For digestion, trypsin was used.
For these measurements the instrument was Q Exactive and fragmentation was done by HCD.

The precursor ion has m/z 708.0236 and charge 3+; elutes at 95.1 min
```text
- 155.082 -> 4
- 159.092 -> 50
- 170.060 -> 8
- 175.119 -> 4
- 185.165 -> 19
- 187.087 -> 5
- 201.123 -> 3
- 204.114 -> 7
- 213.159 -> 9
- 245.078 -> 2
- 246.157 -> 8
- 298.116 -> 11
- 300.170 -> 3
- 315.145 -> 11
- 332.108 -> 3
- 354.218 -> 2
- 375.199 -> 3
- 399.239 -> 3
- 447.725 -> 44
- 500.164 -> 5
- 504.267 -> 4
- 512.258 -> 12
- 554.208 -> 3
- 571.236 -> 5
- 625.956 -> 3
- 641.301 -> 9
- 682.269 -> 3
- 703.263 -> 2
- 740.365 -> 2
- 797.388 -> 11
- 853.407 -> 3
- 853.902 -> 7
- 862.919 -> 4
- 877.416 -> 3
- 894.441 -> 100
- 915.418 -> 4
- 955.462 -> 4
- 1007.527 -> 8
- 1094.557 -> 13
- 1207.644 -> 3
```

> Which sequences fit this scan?
VLWQGSEDLSLPGVEHEAR (confidence 99%)

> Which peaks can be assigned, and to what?
* 155.082 = internal PG
* 159.092 = imm(W)
* 175.119 = y1
* 185.165 = a2
* 201.123 = internal LS
* 213.159 = b2
* 245.078 = internal ED
* 246.157 = y2
* 300.170 = internal LW
* 315.145 = internal WQ
* 332.108 = internal SED
* 375.199 = y3
* 399.239 = b3
* 447.725 = y8++
* 504.267 = y9++
* 512.258 = y4
* 641.301 = y5
* 740.365 = y6
* 797.388 = y7
* 853.407 = y16-H2O++
* 853.902 = y16-NH3++
* 877.416 = y8-NH3
* 894.441 = y8
* 915.418 = b8
* 955.462 = y17++
* 1007.527 = y9
* 1094.557 = y10
* 1207.644 = y11

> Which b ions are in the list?
b2, b3 and b8.

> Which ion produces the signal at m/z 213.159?
The peak at m/z 213.159 is b2: the first 2 residues (VL), charge 1+.